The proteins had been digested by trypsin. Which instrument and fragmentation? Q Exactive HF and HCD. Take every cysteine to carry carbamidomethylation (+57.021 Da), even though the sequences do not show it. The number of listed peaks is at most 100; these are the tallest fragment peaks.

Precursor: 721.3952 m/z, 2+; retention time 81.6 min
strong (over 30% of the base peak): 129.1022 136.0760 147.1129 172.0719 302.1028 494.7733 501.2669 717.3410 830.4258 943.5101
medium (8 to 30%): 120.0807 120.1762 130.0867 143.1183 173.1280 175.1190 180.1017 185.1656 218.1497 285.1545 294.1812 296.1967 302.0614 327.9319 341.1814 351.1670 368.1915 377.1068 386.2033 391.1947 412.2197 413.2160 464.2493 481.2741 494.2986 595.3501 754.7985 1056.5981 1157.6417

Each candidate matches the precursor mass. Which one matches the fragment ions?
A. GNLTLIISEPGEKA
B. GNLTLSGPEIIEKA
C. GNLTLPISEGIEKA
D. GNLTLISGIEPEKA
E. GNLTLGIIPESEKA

A fits best. Matched b and y ions: 10 for A, 7 for B, 7 for C, 8 for D and 7 for E.

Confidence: firm
Peak assignments:
b2	172.0719
y2	218.1497
b3	285.1545
b4-H2O	368.1915
b4	386.2033
int. PGEK	412.2197
b5-H2O	481.2741
y5	501.2669
b6-NH3	595.3501
y7	717.3410
y8	830.4258
y9	943.5101
y10	1056.5981
y11	1157.6417